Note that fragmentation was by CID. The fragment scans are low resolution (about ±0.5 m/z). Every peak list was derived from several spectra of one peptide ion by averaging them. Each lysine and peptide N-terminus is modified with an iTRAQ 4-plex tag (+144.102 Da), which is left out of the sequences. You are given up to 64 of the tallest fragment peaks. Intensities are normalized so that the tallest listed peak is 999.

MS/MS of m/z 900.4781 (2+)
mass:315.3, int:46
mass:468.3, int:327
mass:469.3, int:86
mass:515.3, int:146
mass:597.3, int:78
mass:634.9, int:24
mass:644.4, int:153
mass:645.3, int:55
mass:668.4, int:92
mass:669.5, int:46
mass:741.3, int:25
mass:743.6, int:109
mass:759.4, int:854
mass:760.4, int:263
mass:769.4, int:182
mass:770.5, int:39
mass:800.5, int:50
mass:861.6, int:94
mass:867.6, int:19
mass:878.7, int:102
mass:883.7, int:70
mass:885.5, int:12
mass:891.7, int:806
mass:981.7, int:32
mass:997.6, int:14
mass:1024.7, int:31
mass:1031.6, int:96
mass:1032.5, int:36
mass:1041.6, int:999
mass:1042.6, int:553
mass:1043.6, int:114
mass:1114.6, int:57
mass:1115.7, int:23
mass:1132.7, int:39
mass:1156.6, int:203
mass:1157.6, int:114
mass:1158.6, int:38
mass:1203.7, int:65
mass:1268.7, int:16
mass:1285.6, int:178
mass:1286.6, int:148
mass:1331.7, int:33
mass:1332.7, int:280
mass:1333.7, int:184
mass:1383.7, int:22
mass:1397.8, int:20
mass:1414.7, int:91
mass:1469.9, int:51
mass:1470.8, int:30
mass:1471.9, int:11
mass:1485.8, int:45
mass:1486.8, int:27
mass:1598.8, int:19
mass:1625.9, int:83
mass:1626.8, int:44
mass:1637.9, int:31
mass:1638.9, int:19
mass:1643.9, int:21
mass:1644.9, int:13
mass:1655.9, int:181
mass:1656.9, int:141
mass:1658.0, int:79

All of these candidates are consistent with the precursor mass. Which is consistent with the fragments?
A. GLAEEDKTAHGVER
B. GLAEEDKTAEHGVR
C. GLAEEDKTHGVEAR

The answer is B.

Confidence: 0.99
Interpreted peaks:
  468.3 y4
  597.3 y5
  668.4 y6
  769.4 y7
  1041.6 y8
  1156.6 y9
  1285.6 y10
  1414.7 y11
  1485.8 y12
  743.6 y12^2+
  1598.8 y13
  315.3 b2
  515.3 b4
  644.4 b5
  759.4 b6
  1031.6 b7
  1132.7 b8
  1203.7 b9
  1332.7 b10
  1469.9 b11
  1625.9 b13
  1024.7 y8-NH3
  1268.7 y10-NH3
  1397.8 y11-NH3
  741.3 b6-H2O
  1114.6 b8-H2O
  891.7 p-H2O^2+
  469.3 y4 13C
  645.3 b5 13C
  669.5 y6 13C
  760.4 b6 13C
  770.5 y7 13C
  1032.5 b7 13C
  1042.6 y8 13C
  1157.6 y9 13C
  1286.6 y10 13C
  1333.7 b10 13C
  1470.8 b11 13C
  1486.8 y12 13C
  1626.8 b13 13C